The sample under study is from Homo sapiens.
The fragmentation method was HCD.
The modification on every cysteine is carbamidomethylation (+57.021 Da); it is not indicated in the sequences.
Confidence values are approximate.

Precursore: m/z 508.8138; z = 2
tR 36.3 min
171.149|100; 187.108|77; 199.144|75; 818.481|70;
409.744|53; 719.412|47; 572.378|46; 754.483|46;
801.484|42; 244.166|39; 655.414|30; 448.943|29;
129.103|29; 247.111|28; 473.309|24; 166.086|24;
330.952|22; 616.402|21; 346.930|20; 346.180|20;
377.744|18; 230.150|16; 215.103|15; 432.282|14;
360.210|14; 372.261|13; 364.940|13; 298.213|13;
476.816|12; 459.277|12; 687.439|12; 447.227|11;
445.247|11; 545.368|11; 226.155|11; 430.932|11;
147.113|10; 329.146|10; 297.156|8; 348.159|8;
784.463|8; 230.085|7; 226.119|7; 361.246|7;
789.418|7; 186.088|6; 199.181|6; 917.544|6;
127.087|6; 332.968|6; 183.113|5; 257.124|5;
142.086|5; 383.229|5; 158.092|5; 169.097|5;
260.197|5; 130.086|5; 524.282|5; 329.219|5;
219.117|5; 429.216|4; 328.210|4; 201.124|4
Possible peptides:
1. VVVM(+15.99)VTKPK: high
Formula: C46H85N11O12S | Calculated mass: 1015.6100 Da | Mass error: +3.0 ppm | Intensity explained: 65% | Bond coverage: 8 of 8 | Protein's organism: Homo sapiens | Order not fixed by the main ion series: none
Peaks accounted for:
ion	m/z
a2	171.149
b2	199.144
y7	818.481
y7++	409.744
y6	719.412
y5	572.378
y7-CH4SO	754.483
y2	244.166
y6-CH4SO	655.414
y1-H2O	129.103
int(VM(+15.99))	247.111
y4	473.309
int(VVM(+15.99))	346.180
y7-CH4SO++	377.744
int(TK)	230.150
y6++	360.210
y3	372.261
b3	298.213
precursor-CH4SO++	476.816
y8++	459.277
int(VM(+15.99)VT)	447.227
b4	445.247
y2-H2O	226.155
y1	147.113
int(M(+15.99)VT)	348.159
y8	917.544
int(VT-H2O)	183.113
y1-NH3	130.086
int(VTK)	329.219
int(VM(+15.99)-CO)	219.117
y6-CH4SO++	328.210
int(VT)	201.124